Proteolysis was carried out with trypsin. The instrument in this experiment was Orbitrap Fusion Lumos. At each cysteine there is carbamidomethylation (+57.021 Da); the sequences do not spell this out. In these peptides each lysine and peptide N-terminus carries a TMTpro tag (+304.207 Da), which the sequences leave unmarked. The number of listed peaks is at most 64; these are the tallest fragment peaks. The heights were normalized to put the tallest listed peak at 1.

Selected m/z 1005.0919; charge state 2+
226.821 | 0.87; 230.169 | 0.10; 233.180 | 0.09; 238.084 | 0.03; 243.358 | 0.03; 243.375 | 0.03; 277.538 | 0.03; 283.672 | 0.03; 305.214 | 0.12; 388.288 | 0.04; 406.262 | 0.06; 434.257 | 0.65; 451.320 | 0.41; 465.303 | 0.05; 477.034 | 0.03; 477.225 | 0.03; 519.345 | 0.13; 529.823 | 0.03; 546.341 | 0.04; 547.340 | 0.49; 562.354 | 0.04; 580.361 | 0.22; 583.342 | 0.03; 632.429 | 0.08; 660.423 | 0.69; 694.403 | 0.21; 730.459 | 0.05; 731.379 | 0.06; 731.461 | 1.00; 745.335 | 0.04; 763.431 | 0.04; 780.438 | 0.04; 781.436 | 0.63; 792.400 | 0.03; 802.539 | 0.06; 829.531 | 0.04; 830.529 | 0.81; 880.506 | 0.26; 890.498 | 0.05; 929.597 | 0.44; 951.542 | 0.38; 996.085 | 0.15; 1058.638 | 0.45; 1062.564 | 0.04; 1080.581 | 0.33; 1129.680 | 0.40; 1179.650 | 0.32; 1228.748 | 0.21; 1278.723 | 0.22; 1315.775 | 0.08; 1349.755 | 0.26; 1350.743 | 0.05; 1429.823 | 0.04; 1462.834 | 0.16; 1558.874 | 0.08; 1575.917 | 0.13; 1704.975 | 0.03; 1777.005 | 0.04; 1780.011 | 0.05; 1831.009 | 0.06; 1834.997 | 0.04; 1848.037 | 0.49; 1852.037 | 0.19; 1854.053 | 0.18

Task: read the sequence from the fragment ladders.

Precursor: m/z 1005.0919; charge: 2+; neutral mass: 2008.169 Da.

y series, reading in from the C-terminus, initial value water plus a proton (19.018):
y1 451.320: +432.302 = K(+304.21)
y2 580.361: +129.041 = E
y3 694.403: +114.042 = N
y4 781.436: +87.033 = S
y5 880.506: +99.070 = V
y6 951.542: +71.036 = A
y7 1080.581: +129.039 = E
y8 1179.650: +99.069 = V
y9 1278.723: +99.073 = V
y10 1349.755: +71.032 = A
y11 1462.834: +113.079 = L/I
y12 1575.917: +113.083 = L/I
From the last y ion to the whole peptide (MH+): 433.26 = E with the terminal +304.21

b ladder from the N-terminus, baseline proton = 1.007:
b1 434.257: +433.250 = E with the terminal +304.21
b2 547.340: +113.083 = L/I
b3 660.423: +113.083 = L/I
b4 731.461: +71.038 = A
b5 830.529: +99.068 = V
b6 929.597: +99.068 = V
b7 1058.638: +129.041 = E
b8 1129.680: +71.042 = A
b9 1228.748: +99.068 = V
b10 1315.775: +87.027 = S
b11 1429.823: +114.048 = N
b12 1558.874: +129.051 = E
From the final b ion to the whole peptide (MH+ minus water): 432.29 = K(+304.21)

The spectrum matches EILAVVEAVSNEK, whose calculated mass is 2008.170 Da. The mass differences alone cannot distinguish L from I.

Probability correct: 99%
Identified fragments:
y1: 451.320
y2: 580.361
y3: 694.403
y4: 781.436
y5: 880.506
y6: 951.542
y7: 1080.581
y8: 1179.650
y9: 1278.723
y10: 1349.755
y11: 1462.834
y12: 1575.917
b1: 434.257
b2: 547.340
b3: 660.423
b4: 731.461
b5: 830.529
b6: 929.597
b7: 1058.638
b8: 1129.680
b9: 1228.748
b10: 1315.775
b11: 1429.823
b12: 1558.874
y2-H2O: 562.354
y4-H2O: 763.431
y7-H2O: 1062.564
a1: 406.262
a2: 519.345
a3: 632.429
a5: 802.539
precursor-H2O(2+): 996.085
intact tag: 305.214